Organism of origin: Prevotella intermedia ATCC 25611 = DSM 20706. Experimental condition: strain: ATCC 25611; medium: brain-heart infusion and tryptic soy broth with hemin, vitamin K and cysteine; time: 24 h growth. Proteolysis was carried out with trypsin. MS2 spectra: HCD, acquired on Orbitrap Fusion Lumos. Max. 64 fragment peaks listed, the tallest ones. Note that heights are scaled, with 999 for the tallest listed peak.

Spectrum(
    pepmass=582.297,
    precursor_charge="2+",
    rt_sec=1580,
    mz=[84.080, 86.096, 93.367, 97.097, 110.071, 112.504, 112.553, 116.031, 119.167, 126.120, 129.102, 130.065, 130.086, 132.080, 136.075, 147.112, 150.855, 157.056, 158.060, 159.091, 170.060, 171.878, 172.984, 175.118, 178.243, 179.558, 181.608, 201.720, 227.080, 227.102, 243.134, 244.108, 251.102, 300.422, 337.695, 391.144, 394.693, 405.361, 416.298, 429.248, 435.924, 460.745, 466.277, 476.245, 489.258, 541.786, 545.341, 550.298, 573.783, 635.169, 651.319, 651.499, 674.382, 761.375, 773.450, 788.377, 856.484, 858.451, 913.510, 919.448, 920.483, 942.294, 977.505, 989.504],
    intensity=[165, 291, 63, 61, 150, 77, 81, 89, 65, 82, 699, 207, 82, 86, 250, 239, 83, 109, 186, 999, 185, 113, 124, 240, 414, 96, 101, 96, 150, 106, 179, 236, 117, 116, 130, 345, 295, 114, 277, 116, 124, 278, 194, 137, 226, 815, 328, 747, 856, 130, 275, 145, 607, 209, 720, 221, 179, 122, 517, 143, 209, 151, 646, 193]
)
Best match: WGM(ox)VEELRK
Conf.: high, 99%
Modified residues: oxidation on M3
Formula: C51H82N14O15S
Theoretical neutral mass: 1162.5805 Da
Share of listed intensity explained: 57%
Bonds covered: 7 of 8
Peak identities:
147.112 y1
416.298 y3
545.341 y4
674.382 y5
337.695 y5^2+
773.450 y6
920.483 y7
460.745 y7^2+
977.505 y8
489.258 y8^2+
244.108 b2
391.144 b3
129.102 y1-H2O
130.086 y1-NH3
856.484 y7-CH4SO
913.510 y8-CH4SO
550.298 p-CH4SO^2+
573.783 p-NH3^2+
243.134 int EL
84.080 imm. K-NH3
86.096 imm. L/I
159.091 imm. W